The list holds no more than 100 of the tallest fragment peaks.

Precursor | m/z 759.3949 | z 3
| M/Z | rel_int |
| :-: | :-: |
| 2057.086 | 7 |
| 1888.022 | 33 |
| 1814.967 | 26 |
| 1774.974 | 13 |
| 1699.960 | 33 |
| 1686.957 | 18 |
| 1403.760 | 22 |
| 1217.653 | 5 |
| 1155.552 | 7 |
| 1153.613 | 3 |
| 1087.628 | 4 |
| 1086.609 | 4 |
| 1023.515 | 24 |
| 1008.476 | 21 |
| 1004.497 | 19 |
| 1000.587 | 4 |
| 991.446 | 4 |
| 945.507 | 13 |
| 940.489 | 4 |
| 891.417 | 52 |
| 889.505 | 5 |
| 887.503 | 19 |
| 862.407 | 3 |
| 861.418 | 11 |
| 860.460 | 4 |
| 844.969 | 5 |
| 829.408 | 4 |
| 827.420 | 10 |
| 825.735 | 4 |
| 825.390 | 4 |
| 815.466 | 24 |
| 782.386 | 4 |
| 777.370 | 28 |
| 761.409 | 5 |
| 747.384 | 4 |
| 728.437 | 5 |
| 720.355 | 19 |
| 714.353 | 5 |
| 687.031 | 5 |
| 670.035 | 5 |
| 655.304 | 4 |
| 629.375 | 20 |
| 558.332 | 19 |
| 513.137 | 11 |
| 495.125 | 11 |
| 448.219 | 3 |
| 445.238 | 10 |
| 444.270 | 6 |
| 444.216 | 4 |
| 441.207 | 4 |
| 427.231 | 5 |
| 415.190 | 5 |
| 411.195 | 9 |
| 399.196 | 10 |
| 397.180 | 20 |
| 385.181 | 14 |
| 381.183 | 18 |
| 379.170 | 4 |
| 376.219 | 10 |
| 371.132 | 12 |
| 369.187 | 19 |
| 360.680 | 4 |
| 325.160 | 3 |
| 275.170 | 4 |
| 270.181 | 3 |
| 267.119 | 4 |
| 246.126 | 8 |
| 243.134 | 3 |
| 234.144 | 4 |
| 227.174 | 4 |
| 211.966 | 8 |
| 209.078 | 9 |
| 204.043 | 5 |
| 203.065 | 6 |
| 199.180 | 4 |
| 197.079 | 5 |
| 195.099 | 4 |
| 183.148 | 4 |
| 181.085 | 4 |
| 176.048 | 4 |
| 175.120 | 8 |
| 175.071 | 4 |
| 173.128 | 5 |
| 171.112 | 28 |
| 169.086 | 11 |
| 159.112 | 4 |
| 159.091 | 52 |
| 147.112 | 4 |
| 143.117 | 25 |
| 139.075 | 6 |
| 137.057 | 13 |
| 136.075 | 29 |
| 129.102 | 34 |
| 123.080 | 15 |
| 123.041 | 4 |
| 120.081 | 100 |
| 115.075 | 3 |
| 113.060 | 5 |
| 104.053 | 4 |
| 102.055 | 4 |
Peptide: DSWNSGIISVMSALSVAPSKAR (0.99)
Modifications: none | Intensity explained: 23% | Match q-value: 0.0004 | Taxon: Mus musculus | Measured neutral mass: 2275.163 Da
Fragment matches: immonium M (104.05); immonium W (159.09); a2 (175.07); y1 (175.12); b2 (203.07); b3-H2O (371.13); y5 (558.33); y6 (629.38); y7 (728.44); y8 (815.47); y18++ (887.50); y11 (1086.61); y12 (1217.65); y14 (1403.76); y17 (1686.96); y19 (1888.02); y20-NH3 (2057.09)

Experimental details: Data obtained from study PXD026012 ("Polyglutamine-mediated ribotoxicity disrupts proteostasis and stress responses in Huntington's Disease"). Species in the dataset: Homo sapiens and Mus musculus. Sample details: method: HCD, Orbitrap MS/MS peak list (MaxQuant). Digestion enzyme: trypsin. Where isotope peaks gave a fragment's charge, it was converted to its singly charged m/z.